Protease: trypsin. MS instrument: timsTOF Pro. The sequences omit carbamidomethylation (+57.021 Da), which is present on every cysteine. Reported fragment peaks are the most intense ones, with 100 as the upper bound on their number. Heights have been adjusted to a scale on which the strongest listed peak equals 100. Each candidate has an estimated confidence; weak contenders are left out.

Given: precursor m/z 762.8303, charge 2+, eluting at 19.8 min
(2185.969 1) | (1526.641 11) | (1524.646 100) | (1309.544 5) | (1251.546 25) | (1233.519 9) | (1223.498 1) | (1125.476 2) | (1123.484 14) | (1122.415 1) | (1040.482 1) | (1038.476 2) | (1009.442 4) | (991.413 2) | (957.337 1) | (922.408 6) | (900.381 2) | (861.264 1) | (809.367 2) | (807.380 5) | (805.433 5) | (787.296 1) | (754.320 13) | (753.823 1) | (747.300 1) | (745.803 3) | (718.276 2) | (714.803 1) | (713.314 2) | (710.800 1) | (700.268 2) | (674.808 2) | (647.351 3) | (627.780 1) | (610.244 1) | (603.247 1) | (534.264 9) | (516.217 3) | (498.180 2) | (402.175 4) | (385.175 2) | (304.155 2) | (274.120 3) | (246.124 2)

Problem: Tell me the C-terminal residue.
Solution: R = arginine.

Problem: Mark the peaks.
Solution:
- 304.155: y2 +ER
- 534.264: y4 +MV
- 647.351: y5 +I
- 807.380: y6 +C
- 922.408: y7 +D
- 1009.442: y8 +S
- 1123.484: y9 +N
- 1251.546: y10 +Q
- 274.120: b2 +CL
- 402.175: b3 +Q
- 516.217: b4 +N
- 603.247: b5 +S
- 718.276: b6 +D
- 991.413: b8 +CI
- 1122.415: b9 +M
- 1233.519: y10-18
- 700.268: b6-18
- 861.264: b7-17
- 246.124: a2
- 753.823: precursor-18(2+)
- 754.320: precursor-17(2+)
- 1524.646: precursor

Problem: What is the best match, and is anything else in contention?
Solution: CLQNSDCIMVER - confident, 99%

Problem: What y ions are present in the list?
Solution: y2, y4, y5, y6, y7, y8, y9 and y10.

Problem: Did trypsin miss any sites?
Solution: The peptide contains none.

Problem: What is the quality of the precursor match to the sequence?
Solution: Theory gives m/z 762.8338; the error is then -4.6 ppm.